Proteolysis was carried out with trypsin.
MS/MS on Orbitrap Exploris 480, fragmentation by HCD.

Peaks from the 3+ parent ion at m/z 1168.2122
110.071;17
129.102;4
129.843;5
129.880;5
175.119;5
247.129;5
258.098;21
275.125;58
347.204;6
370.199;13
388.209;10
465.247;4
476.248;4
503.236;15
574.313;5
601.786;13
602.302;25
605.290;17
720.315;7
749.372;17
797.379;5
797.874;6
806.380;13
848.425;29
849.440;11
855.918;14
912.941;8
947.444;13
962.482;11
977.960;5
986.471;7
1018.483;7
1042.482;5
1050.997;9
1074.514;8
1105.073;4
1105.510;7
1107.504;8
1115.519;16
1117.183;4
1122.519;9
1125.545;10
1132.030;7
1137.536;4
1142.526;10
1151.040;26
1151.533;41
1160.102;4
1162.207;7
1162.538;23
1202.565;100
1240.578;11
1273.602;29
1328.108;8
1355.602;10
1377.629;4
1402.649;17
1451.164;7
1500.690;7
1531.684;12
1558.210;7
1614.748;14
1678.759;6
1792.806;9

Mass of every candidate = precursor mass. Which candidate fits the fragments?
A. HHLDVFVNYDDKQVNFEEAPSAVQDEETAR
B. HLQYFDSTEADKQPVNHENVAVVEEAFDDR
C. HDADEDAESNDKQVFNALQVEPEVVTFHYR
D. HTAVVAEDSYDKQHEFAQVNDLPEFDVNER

Best fit: A
Tally of matched b and y ions: 38 for A, 1 for B, 1 for C and 2 for D.

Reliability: 99%
Assigned peaks: 1202.565 y11 | 275.125 b2 | 1151.533 b19^2 13C | 1273.602 y12 | 1151.040 b19^2 | 602.302 b5 | 1162.538 parent-NH3^3 | 749.372 b6 | 1402.649 y13 | 110.071 immonium H | 605.290 y5 | 1115.519 b18^2 | 503.236 b4 | 855.918 b14^2 | 1614.748 y28^2 | 370.199 b3-H2O | 947.444 y8 | 601.786 y11^2 | 806.380 b13^2 | 1531.684 y14 | 1240.578 b10 | 962.482 b8 | 388.209 b3 | 1142.526 b19-NH3^2 | 1125.545 b9 | 1355.602 b11 | 1050.997 b17^2 | 1122.519 y29^3 | 1792.806 y16 | 1074.514 y19^2 | 912.941 b15^2 | 1558.210 y27^2 | 986.471 b16^2 | 1018.483 y9 | 1132.030 y20^2 | 1162.207 parent-H2O^3 | 1105.510 y10 | 1451.164 y25^2 | 1500.690 y26^2 | 720.315 y6 | 1678.759 y15 | 347.204 y3 | 797.874 b13-NH3^2 | 797.379 b13-H2O^2 | 247.129 a2 | 1042.482 b17-NH3^2 | 175.119 y1 | 977.960 b16-NH3^2 | 574.313 a5 | 476.248 y4 | 465.247 internal HLDV | 1377.629 y24^2